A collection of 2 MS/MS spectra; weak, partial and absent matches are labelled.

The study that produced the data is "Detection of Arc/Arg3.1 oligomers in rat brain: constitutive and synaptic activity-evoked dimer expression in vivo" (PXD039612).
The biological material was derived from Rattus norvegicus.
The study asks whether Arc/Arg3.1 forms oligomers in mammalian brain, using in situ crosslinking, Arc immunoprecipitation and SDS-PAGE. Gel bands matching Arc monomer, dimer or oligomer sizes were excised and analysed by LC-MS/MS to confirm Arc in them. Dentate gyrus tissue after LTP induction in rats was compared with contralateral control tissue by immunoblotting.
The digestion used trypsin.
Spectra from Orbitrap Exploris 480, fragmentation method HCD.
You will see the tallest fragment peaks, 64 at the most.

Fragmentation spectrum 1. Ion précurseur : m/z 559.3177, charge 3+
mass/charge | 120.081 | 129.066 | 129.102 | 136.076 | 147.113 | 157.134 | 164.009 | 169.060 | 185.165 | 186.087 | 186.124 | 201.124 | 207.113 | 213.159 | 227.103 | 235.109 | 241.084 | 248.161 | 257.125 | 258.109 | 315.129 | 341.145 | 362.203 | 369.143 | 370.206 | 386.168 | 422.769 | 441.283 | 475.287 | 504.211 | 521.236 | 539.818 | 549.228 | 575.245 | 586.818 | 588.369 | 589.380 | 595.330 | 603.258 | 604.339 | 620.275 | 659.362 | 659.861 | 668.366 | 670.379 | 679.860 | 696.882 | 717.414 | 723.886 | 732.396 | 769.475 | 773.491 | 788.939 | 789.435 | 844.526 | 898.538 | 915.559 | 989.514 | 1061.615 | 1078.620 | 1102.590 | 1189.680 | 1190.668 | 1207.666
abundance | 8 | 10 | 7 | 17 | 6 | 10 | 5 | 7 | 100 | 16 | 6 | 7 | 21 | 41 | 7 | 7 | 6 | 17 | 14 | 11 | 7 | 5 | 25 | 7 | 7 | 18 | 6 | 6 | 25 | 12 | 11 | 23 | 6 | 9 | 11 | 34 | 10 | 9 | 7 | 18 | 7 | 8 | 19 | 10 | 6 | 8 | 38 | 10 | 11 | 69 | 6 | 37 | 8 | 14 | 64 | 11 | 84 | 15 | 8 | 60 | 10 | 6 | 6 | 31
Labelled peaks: 147.113 -> y_1 +K | 248.161 -> y_2 +T | 362.203 -> y_3 +N | 475.287 -> y_4 +I | 588.369 -> y_5 +I | 773.491 -> y_6 +K[Carbamidomethyl] | 844.526 -> y_7 +A | 422.769 -> y_7 2+ | 915.559 -> y_8 +A | 1078.620 -> y_9 +Y | 539.818 -> y_9 2+ | 1207.666 -> y_10 +E | 604.339 -> y_10 2+ | 668.366 -> y_11 2+ +Q | 696.882 -> y_12 2+ +G | 732.396 -> y_13 2+ +A | 788.939 -> y_14 2+ +L | 213.159 -> b_2 +VL | 129.102 -> y_1-H2O | 898.538 -> y_8-NH3 | 595.330 -> y_10-H2O 2+ | 659.362 -> y_11-H2O 2+ | 659.861 -> y_11-NH3 2+ | 723.886 -> y_13-NH3 2+ | 185.165 -> a_2 | 129.066 -> AG internal | 186.087 -> GQ internal | 207.113 -> YA-CO internal | 235.109 -> YA internal | 257.125 -> AGQ internal | 258.109 -> QE internal | 315.129 -> GQE internal | 370.206 -> LAGQ internal | 386.168 -> AGQE internal | 441.283 -> AAK[Carbamidomethyl]I internal | 136.076 -> Y immonium | 789.435 -> y_14 2+ 13C
Peptide candidates:
1) VLAGQEYAAK[Carbamidomethyl]IINTK: fairly confident
Precursor error: +0.5 ppm; Protein: Calcium/calmodulin-dependent protein kinase type II subunit alpha (Camk2a, P11275)

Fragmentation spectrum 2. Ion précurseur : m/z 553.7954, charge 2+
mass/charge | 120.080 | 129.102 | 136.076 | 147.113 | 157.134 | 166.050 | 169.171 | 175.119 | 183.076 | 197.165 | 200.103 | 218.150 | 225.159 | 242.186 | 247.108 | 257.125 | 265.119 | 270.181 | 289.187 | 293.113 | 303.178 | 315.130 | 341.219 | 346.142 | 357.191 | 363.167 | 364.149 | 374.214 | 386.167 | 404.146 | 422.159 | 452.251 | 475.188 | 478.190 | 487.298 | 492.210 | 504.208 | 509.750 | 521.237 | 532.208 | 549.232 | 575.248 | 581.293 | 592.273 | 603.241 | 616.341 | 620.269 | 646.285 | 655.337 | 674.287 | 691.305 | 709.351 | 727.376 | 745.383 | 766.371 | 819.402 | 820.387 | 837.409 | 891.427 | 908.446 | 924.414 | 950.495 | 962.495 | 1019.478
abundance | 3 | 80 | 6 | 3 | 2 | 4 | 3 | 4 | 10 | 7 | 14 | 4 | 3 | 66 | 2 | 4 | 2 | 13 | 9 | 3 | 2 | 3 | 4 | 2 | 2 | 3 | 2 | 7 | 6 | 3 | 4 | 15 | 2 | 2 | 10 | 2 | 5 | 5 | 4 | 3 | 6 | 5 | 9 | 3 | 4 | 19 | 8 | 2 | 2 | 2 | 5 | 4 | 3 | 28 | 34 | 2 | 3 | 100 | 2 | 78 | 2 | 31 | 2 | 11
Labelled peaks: 147.113 -> y_1 +K | 218.150 -> y_2 +A | 289.187 -> y_3 +A | 452.251 -> y_4 +Y | 581.293 -> y_5 +E | 709.351 -> y_6 +Q | 766.371 -> y_7 +G | 837.409 -> y_8 +A | 950.495 -> y_9 +L | 270.181 -> b_2 +[Carbamidomethyl]-VL | 341.219 -> b_3 +A | 655.337 -> b_6 +GQE | 819.402 -> y_8-H2O | 820.387 -> y_8-NH3 | 129.102 -> a_1 | 242.186 -> a_2 | 257.125 -> AGQ internal | 265.119 -> EY-CO internal | 293.113 -> EY internal | 315.130 -> GQE internal | 346.142 -> EYA-H2O internal | 364.149 -> EYA internal | 386.167 -> AGQE internal | 478.190 -> GQEY internal | 492.210 -> QEYA internal | 136.076 -> Y immonium
Peptide candidates:
1) [Carbamidomethyl]-VLAGQEYAAK: leaning